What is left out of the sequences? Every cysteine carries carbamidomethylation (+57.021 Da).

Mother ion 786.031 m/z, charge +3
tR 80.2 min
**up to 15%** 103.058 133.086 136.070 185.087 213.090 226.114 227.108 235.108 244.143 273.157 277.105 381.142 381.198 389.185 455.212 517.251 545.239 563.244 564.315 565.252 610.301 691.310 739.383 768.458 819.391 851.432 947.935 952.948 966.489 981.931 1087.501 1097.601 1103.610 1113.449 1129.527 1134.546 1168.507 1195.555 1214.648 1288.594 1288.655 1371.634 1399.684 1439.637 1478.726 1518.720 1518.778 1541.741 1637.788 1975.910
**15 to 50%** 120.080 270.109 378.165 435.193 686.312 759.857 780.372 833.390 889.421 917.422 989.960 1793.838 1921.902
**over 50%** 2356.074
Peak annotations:
* 378.165 = y3 +PDF
* 435.193 = y4 +G
* 563.244 = y5 +Q
* 691.310 = y6 +Q
* 1439.637 = y12
* 1975.910 = y18
* 244.143 = b2 +SR
* 381.198 = b3 +H
* 780.372 = b8
* 917.422 = b9 +H
* 1129.527 = b11 +PD
* 565.252 = b11++
* 1371.634 = b13 +LE
* 686.312 = b13++
* 1518.720 = b14 +F
* 759.857 = b14++
* 833.390 = b15++ +F
* 1793.838 = b16 +Q
* 1921.902 = b17 +Q
* 989.960 = b18++ +G
* 545.239 = y5-H2O
* 952.948 = b17-NH3++
* 1087.501 = b20-NH3++
* 2356.074 = p
* 270.109 = GPD internal
* 455.212 = PDLE internal
* 120.080 = imm F
Peptide: SRHPGGSTHPDLEFFQQGPDF
Certainty: firm, 99%
Mods: none
Formula: C105H146N30O33
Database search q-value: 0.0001
Precursor neutral mass: 2355.071 Da

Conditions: The sample: organism: Hordeum vulgare; strain: Golden Promise; material: embryo; extract: phosphopeptide enrichment (HAMMOC, titania). Enzyme: trypsin. The spectra were recorded on TripleTOF 5600.